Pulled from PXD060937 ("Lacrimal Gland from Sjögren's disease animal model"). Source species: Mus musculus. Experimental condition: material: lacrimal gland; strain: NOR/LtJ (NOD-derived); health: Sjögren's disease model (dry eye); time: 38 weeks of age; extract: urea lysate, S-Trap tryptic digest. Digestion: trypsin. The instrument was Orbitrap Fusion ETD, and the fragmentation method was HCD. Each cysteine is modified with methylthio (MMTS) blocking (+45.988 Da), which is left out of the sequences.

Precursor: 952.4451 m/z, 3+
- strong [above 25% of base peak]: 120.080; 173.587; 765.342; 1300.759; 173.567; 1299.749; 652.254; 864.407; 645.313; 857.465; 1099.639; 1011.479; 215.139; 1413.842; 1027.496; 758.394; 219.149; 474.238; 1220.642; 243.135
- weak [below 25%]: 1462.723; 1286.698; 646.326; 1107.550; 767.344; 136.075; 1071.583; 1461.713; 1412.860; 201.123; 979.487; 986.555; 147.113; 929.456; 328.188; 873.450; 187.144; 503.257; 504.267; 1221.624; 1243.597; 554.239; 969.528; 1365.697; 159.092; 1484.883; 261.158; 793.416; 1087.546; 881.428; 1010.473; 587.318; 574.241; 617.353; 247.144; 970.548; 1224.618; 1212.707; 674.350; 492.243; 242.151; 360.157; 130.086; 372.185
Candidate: VFDQYLNFITLEDDMFVLCNQNK, probable, 90%
Modifications: only the fixed ones | Theoretical neutral mass: 2854.3016 Da | Precursor error: +4.2 ppm | Share of listed intensity explained: 29% | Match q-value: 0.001 | Protein's organism: Mus musculus | Measured neutral mass: 2854.313 Da | Order not fixed by the main ion series: V1-F2, D3-F8, I9-M15, N20-Q21
Fragment annotation: immonium F = 120.080, y6 = 765.342, y5 = 652.254, y7 = 864.407, y8 = 1011.479, b8 = 1027.496, a2 = 219.149, immonium Y = 136.075, y1 = 147.113, y4 = 503.257, y2 = 261.158, b8-NH3 = 1010.473, b2 = 247.144, y1-NH3 = 130.086, y3-NH3 = 372.185